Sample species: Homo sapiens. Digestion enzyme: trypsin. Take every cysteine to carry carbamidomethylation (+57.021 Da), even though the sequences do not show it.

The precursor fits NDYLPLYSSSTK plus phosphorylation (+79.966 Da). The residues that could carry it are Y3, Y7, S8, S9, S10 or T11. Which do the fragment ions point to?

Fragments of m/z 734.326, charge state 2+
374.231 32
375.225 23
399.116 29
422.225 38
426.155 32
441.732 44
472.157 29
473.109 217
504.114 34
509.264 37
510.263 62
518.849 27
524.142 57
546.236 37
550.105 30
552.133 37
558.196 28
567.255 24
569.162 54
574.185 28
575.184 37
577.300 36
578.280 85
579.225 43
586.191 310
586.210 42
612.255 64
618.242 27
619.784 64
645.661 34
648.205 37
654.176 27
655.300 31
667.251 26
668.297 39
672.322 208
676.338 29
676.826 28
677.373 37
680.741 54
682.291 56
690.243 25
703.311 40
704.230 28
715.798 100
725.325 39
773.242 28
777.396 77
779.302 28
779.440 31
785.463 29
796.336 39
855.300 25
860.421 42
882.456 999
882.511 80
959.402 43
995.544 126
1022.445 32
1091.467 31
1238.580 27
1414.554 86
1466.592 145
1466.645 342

Modified at Y3: NDY(ph)LPLYSSSTK. Take b3 at 473.109, b4 at 586.191 and y8 at 882.456: this evidence fits Y3 and not Y7. A modification at Y3 accounts for b3 at 473.109, b4 at 586.191 and y8 at 882.456, whereas one at S8 does not. Y3 fits b3 at 473.109, b4 at 586.191 and y8 at 882.456; the alternative, S9, fails to.

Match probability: 99%
Marked peaks: 422.225 y4 | 441.732 y8^2 | 473.109 b3 | 509.264 y5 | 558.196 a4 | 569.162 b4-NH3 | 586.191 b4 | 619.784 y10^2 | 655.300 y6-NH3 | 668.297 y11-H2O^2 | 672.322 y6 | 725.325 parent-H2O^2 | 779.302 b6-NH3 | 796.336 b6 | 882.456 y8 | 959.402 b7 | 995.544 y9 | 1238.580 y10